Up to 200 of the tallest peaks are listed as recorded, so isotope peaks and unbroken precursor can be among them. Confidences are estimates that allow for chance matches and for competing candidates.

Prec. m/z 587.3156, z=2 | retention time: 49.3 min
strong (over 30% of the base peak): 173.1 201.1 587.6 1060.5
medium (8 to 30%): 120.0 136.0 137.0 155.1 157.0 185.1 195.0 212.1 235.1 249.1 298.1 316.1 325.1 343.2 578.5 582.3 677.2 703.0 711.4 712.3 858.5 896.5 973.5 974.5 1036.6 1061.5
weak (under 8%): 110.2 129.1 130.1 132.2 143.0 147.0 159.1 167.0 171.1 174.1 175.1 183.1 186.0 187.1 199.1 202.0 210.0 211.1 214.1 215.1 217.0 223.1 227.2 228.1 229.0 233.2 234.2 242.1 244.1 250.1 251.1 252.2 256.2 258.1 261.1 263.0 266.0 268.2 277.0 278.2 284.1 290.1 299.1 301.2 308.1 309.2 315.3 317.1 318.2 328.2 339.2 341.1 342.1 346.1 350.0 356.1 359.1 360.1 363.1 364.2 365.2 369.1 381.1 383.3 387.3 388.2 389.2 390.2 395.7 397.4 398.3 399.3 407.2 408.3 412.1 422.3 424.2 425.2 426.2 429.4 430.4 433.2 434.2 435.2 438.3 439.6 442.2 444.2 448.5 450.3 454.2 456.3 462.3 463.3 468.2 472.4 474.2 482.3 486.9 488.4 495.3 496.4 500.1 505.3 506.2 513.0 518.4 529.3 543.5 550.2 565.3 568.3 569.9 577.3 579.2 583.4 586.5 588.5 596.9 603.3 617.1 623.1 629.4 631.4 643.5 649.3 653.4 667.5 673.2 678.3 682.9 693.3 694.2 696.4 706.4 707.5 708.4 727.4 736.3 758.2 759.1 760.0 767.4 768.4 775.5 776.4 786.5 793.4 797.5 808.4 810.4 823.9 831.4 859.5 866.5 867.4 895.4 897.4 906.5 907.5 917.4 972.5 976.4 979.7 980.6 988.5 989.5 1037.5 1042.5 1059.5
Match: ISDFESGLLGK[+8.0142]
Est. probability: 99%
Runners-up: none found
Precursor error: -0.2 ppm; Share of listed intensity explained: 28%; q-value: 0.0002; Source protein: ERAD-associated E3 ubiquitin-protein ligase component HRD3 (HRD3, Q05787); Position in protein: 244-254; Neutral mass: 1172.617 Da; Order not fixed by the main ion series: none
Matched peaks:
ion	m/z
immonium F	120.0
y1	155.1
a2	173.1
b2-H2O	183.1
y2-NH3	195.0
b2	201.1
y2	212.1
b3-H2O	298.1
b3	316.1
y3	325.1
a4	435.2
y4	438.3
y5	495.3
precursor-H2O^2	578.5
y6	582.3
y6+i	583.4
y7	711.4
y7+i	712.3
b7	736.3
b8-H2O	831.4
y8	858.5
y8+i	859.5
y9	973.5
y9+i	974.5
y10	1060.5
y10+i	1061.5

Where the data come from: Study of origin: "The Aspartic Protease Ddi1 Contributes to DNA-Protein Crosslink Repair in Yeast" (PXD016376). Organism: Saccharomyces cerevisiae. Recorded for this sample: material: chromatin fraction. Enzymatic digestion was performed using trypsin. MS2 spectra: HCD, acquired on Orbitrap Fusion. Low-resolution MS/MS; allow 0.5 m/z on fragment masses.